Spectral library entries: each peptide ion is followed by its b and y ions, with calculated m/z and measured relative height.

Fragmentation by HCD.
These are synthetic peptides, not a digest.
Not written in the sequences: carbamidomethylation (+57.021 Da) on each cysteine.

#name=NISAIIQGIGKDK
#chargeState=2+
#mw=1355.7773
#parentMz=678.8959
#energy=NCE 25
(147.113 6%) = y1
(228.134 54%) = b2
(262.140 9%) = y2
(315.166 9%) = b3
(386.203 20%) = b4
(390.235 2%) = y3
(447.256 18%) = y4
(499.287 21%) = b5
(521.816 3%) = y10²⁺
(560.340 2%) = y5
(565.332 70%) = y11²⁺
(612.372 10%) = b6
(617.362 27%) = y6
(621.874 11%) = y12²⁺
(740.430 6%) = b7
(745.420 22%) = y7
(797.452 5%) = b8
(858.504 53%) = y8
(910.536 6%) = b9
(971.588 30%) = y9
(1042.625 25%) = y10
(1095.652 2%) = b11
(1129.658 100%) = y11
(1210.679 7%) = b12

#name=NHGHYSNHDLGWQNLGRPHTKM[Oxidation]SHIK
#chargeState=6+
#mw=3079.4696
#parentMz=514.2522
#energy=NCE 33
(147.113 51%) = y1
(223.598 20%) = b4²⁺
(252.109 52%) = b2
(260.197 19%) = y2
(309.131 16%) = b3
(316.467 17%) = b8³⁺
(354.809 69%) = b9³⁺
(397.256 6%) = y3
(405.668 9%) = b7²⁺
(411.511 9%) = b11³⁺
(430.737 14%) = y7²⁺
(436.572 7%) = y11³⁺
(446.189 26%) = b4
(473.538 10%) = b12³⁺
(474.197 22%) = b8²⁺
(474.266 9%) = y12³⁺
(484.288 8%) = y4
(512.281 19%) = y13³⁺
(531.710 100%) = b9²⁺
(554.967 9%) = y14³⁺
(588.253 19%) = b10²⁺
(609.253 10%) = b5
(616.763 51%) = b11²⁺
(616.993 11%) = y15³⁺
(631.323 23%) = y5
(636.000 16%) = y16³⁺
(654.354 41%) = y11²⁺
(696.285 11%) = b6
(710.896 9%) = y12²⁺
(759.418 20%) = y6
(767.917 26%) = y13²⁺
(831.946 18%) = y14²⁺

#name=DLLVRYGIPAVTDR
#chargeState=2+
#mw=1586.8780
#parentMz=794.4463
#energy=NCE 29
(175.119 38%) = y1
(229.118 9%) = b2
(290.146 1%) = y2
(342.202 10%) = b3
(391.194 3%) = y3
(441.271 2%) = b4
(574.315 2%) = y10²⁺
(597.372 6%) = b5
(623.849 2%) = y11²⁺
(658.352 14%) = y6
(680.391 5%) = y12²⁺
(736.933 100%) = y13²⁺
(760.435 1%) = b6
(771.436 2%) = y7
(817.457 1%) = b7
(828.457 7%) = y8
(930.541 12%) = b8
(991.521 11%) = y9
(1098.631 4%) = b10
(1197.699 4%) = b11
(1298.747 3%) = b12
(1413.774 20%) = b13

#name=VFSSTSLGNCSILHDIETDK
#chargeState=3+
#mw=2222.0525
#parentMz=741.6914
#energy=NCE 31
(147.113 51%) = y1
(247.144 100%) = b2
(262.140 26%) = y2
(334.176 17%) = b3
(363.187 42%) = y3
(492.230 18%) = y4
(605.314 25%) = y5
(609.288 9%) = b6
(665.819 12%) = y11²⁺
(720.341 33%) = y6
(722.840 17%) = y12²⁺
(751.351 76%) = y13²⁺
(807.893 42%) = y14²⁺
(851.409 59%) = y15²⁺
(857.400 49%) = y7
(893.436 17%) = b9
(901.933 28%) = y16²⁺
(945.449 20%) = y17²⁺
(970.484 40%) = y8
(981.467 14%) = b18²⁺
(988.965 90%) = y18²⁺
(1062.499 23%) = y19²⁺
(1170.600 21%) = y10
(1330.631 15%) = y11
(1501.695 34%) = y13

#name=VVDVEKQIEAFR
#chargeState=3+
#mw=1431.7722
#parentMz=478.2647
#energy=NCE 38
(175.119 39%) = y1
(199.144 26%) = b2
(314.171 20%) = b3
(322.187 14%) = y2
(393.224 43%) = y3
(446.256 26%) = y7²⁺
(510.777 8%) = y8²⁺
(522.267 57%) = y4
(542.282 2%) = b5
(560.311 6%) = y9²⁺
(617.825 24%) = y10²⁺
(635.351 77%) = y5
(667.359 5%) = y11²⁺
(763.410 100%) = y6
(891.505 50%) = y7
(1020.547 32%) = y8
(1119.616 3%) = y9

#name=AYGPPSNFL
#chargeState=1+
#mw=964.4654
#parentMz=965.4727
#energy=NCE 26
(235.108 1%) = b2
(292.129 4%) = b3
(389.182 4%) = b4
(486.235 4%) = b5
(573.267 8%) = b6
(577.298 11%) = y5
(674.351 100%) = y6
(687.310 17%) = b7
(731.372 86%) = y7
(834.378 28%) = b8
(894.436 4%) = y8

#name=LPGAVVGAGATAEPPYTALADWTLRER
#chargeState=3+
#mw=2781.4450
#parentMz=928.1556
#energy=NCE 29
(175.119 59%) = y1
(211.144 51%) = b2
(268.166 27%) = b3
(339.203 52%) = b4
(430.741 51%) = y6²⁺
(438.271 79%) = b5
(537.340 50%) = b6
(747.889 27%) = y12²⁺
(844.941 69%) = y14²⁺
(860.474 27%) = y6
(995.505 49%) = y17²⁺
(1031.024 27%) = y18²⁺
(1059.534 58%) = y19²⁺
(1094.584 44%) = b13
(1095.053 22%) = y20²⁺
(1123.564 100%) = y21²⁺
(1159.622 97%) = y9
(1222.632 47%) = y23²⁺
(1286.661 32%) = y25²⁺

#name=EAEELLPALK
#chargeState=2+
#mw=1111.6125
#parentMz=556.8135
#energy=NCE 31
(147.113 6%) = y1
(201.087 12%) = b2
(260.197 9%) = y2
(330.130 5%) = b3
(331.234 5%) = y3
(428.287 100%) = y4
(456.774 1%) = y8²⁺
(459.172 2%) = b4
(541.371 36%) = y5
(572.256 2%) = b5
(654.455 31%) = y6
(685.340 1%) = b6
(783.497 25%) = y7
(912.540 16%) = y8
(983.577 2%) = y9

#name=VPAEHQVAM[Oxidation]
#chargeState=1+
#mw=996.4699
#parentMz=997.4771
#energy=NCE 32
(237.090 5%) = y2
(397.208 4%) = b4
(534.267 32%) = b5
(601.276 16%) = y5
(662.326 100%) = b6
(730.319 5%) = y6
(761.394 60%) = b7
(832.431 28%) = b8
(898.409 7%) = y8

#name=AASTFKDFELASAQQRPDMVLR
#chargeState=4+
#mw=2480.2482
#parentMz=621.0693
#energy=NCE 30
(143.081 2%) = b2
(175.119 10%) = y1
(230.114 1%) = b3
(288.203 1%) = y2
(331.161 3%) = b4
(361.179 1%) = b7²⁺
(365.699 1%) = y6²⁺
(405.221 2%) = y10³⁺
(434.231 3%) = y11³⁺
(434.714 1%) = b8²⁺
(443.750 3%) = y7²⁺
(478.230 6%) = b5
(499.235 5%) = b9²⁺
(507.779 9%) = y8²⁺
(518.312 14%) = y4
(555.777 3%) = b10²⁺
(571.809 21%) = y9²⁺
(591.295 1%) = b11²⁺
(606.325 2%) = b6
(607.327 25%) = y10²⁺
(633.339 4%) = y5
(634.812 1%) = b12²⁺
(650.843 100%) = y11²⁺
(668.683 14%) = y17³⁺
(686.362 94%) = y12²⁺
(717.705 11%) = y18³⁺
(721.352 4%) = b7
(730.392 6%) = y6
(742.904 45%) = y13²⁺
(780.399 4%) = y20³⁺
(807.425 14%) = y14²⁺
(868.420 6%) = b8
(880.959 16%) = y15²⁺
(938.473 31%) = y16²⁺
(997.463 21%) = b9
(1002.520 7%) = y17²⁺
(1110.547 3%) = b10

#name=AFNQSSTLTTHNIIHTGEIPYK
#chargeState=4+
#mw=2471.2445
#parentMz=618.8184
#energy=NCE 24
(147.113 1%) = y1
(219.113 17%) = b2
(333.156 3%) = b3
(461.214 2%) = b4
(472.745 1%) = y8²⁺
(474.589 1%) = y12³⁺
(541.954 2%) = y14³⁺
(579.649 2%) = y15³⁺
(613.332 2%) = y16³⁺
(642.342 12%) = y17³⁺
(671.353 42%) = y18³⁺
(706.377 2%) = y6
(711.380 2%) = y12²⁺
(714.039 21%) = y19³⁺
(752.054 100%) = y20³⁺
(761.904 4%) = y13²⁺
(801.076 6%) = y21³⁺
(807.425 2%) = y7
(812.428 8%) = y14²⁺
(868.970 2%) = y15²⁺
(919.494 4%) = y16²⁺
(944.484 2%) = y8
(963.010 6%) = y17²⁺
(1006.526 23%) = y18²⁺